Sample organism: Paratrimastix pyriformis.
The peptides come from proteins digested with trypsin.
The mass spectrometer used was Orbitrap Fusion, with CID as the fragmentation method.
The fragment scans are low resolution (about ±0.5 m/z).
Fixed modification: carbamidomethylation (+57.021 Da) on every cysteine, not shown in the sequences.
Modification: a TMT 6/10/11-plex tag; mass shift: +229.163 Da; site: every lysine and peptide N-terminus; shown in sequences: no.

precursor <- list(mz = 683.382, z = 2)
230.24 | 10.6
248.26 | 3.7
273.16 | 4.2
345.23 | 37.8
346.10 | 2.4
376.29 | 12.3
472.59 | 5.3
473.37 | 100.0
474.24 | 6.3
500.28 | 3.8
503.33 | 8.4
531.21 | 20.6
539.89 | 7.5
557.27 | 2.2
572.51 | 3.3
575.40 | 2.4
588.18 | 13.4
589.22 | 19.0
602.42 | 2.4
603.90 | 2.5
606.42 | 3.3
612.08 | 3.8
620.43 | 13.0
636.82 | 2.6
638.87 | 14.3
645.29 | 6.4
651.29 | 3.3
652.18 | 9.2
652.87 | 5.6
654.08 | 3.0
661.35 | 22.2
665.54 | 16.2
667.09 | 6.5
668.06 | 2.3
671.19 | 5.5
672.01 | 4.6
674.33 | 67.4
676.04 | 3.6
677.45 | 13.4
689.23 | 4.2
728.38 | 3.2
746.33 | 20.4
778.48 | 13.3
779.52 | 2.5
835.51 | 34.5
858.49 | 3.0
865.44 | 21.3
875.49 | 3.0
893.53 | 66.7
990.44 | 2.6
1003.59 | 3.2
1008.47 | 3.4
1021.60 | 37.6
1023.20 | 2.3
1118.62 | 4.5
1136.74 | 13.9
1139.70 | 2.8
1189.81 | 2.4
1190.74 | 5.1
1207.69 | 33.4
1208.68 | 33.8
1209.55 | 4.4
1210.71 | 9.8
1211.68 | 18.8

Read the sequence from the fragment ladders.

A precursor at m/z 683.382 with charge 2+ means a neutral mass of 1364.749 Da.

y series, read from the C-terminus, beginning at water plus a proton (19.018):
y1 376.29: +357.27 = K(+229.16)
y2 473.37: +97.08 = P
y3 620.43: +147.06 = F
y4 677.45: +57.02 = G
y5 778.48: +101.03 = T
y6 835.51: +57.03 = G
y7 1021.60: +186.09 = W
From: last y ion; to: whole peptide (MH+); difference: 344.16 = D with the terminal +229.16

Reading from the N-terminal end, the b series starts at a proton (1.007):
b1 345.23: +344.22 = D with the terminal +229.16
b2 531.21: +185.98 = W
b3 588.18: +56.97 = G
b4 689.23: +101.05 = T
b5 746.33: +57.10 = G
b6 893.53: +147.20 = F
b7 990.44: +96.91 = P
MH+ less water exceeds the last b ion by 357.31, corresponding to K(+229.16)

The peptide matched here is DWGTGFPK; its mass is calculated as 1364.749 Da.

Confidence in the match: confident, 99%
Peak labels: 345.23 b1 | 376.29 y1 | 473.37 y2 | 474.24 y2 13C | 503.33 a2 | 531.21 b2 | 588.18 b3 | 602.42 y3-H2O | 620.43 y3 | 661.35 a4 | 674.33 precursor-H2O^2 | 677.45 y4 | 689.23 b4 | 728.38 b5-H2O | 746.33 b5 | 778.48 y5 | 779.52 y5 13C | 835.51 y6 | 865.44 a6 | 875.49 b6-H2O | 893.53 b6 | 990.44 b7 | 1003.59 y7-H2O | 1021.60 y7